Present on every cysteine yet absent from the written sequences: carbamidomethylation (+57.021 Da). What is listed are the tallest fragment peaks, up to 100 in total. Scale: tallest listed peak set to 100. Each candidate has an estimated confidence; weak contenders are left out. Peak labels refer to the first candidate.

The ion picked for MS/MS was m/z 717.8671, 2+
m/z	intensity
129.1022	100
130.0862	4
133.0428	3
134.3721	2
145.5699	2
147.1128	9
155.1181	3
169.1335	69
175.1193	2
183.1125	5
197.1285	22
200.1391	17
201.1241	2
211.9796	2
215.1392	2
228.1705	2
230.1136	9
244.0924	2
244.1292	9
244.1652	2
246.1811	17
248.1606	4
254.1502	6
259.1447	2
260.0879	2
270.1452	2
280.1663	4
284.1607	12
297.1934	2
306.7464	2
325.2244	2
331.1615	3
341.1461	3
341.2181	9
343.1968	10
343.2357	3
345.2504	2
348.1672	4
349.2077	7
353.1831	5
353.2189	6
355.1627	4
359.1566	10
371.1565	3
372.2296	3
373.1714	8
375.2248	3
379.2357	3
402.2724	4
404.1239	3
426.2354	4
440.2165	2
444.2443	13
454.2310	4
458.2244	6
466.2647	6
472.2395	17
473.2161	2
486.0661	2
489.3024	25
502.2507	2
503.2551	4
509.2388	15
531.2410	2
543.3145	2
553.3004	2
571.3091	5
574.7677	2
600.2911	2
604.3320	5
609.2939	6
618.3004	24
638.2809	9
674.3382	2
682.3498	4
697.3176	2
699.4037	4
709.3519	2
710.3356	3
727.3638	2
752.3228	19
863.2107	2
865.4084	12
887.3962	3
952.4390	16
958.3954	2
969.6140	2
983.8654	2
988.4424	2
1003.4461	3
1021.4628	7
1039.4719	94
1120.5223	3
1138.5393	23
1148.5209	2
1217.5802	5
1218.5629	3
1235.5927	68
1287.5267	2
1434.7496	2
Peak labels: y1 +K (147.11), y2 +T (248.16), y3 +T (349.21), y4 +C (509.24), y5 +E (638.28), y6 +N (752.32), y7 +L (865.41), y8 +S (952.44), y9 +S (1039.47), y10 +V (1138.54), y11 +P (1235.59), y11(2+) (618.30), y12(2+) +K (682.35), b2 +AK (200.14), b3 +P (297.19), y1-18 (129.10), y1-17 (130.09), y9-18 (1021.46), y10-18 (1120.52), y11-18 (1217.58), y11-17 (1218.56), y11-18(2+) (609.29), b2-17 (183.11), b3-17 (280.17), b4-17 (379.24), b5-17 (466.26), b6-17 (553.30), precursor-17(2+) (709.35), int. PV-28 (169.13), int. PV (197.13), int. SL (201.12), int. NE (244.09), int. PVS (284.16), int. KPV (325.22), int. NEC (404.12), Imm-C(cam) (133.04)
Rank 1: AKPVSSLNECTTK, confident, 99%
Calculated mass: 1433.7184 Da
Precursor mass error: +0.8 ppm
Explained intensity: 68%
Bond coverage: 12 of 12
Neutral mass: 1433.720 Da
Residues whose order the peaks leave open: none

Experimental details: organism=Homo sapiens. Experimental condition: clinical group: histologically normal; time: adult; material: retina; extract: basic reversed-phase peptide fractionation; method: basic reversed-phase fractionation, LTQ Orbitrap Elite; fraction: 18. The protease used was trypsin. Peptide fragmentation: HCD.